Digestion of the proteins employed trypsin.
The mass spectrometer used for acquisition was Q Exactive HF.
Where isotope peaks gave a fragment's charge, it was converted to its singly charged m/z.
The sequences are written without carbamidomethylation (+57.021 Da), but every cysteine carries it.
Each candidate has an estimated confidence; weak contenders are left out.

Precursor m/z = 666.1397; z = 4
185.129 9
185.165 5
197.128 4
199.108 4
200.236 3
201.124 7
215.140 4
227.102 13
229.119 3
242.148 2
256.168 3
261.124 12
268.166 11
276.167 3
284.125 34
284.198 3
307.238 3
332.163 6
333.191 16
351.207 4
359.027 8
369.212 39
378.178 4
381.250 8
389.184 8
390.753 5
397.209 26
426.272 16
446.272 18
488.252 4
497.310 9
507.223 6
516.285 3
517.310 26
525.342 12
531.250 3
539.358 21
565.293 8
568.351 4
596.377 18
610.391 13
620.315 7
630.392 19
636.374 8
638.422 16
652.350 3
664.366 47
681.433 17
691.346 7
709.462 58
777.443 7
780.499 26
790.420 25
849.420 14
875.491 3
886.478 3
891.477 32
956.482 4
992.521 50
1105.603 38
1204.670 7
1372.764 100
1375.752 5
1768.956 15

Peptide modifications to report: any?
No modifications to list.

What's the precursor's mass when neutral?
Evaluating 4 × (m/z − 1.00728) gives 2660.530 Da.

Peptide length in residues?
27 residues long.

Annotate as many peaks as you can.
276.167	y_2 +TR
333.191	y_3 +G
446.272	y_4 +L
517.310	y_5 +A
630.392	y_6 +L
790.420	y_7 +C
891.477	y_8 +T
992.521	y_9 +T
1105.603	y_10 +I
1204.670	y_11 +V
1372.764	y_13 +PA
1768.956	y_17
185.129	b_2 +IA
284.198	b_3 +V
539.358	b_6 +ALA
638.422	b_7 +V
709.462	b_8 +A
780.499	b_9 +A
488.252	y_9-NH3^2+
197.128	int(IT-H2O)
199.108	int(PE-CO)
215.140	int(IT)
227.102	int(PE)
256.168	int(ALA)
268.166	int(GLP)
284.125	int(PEG)
381.250	int(LPAV)
397.209	int(IPEG)

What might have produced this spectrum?
IAVALAVAAIPEGLPAVITTCLALGTR, 98%

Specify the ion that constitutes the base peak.
The peak at m/z 1372.764 comes from y_13, that is, the last 13 residues (PAVITTCLALGTR), charge 1+.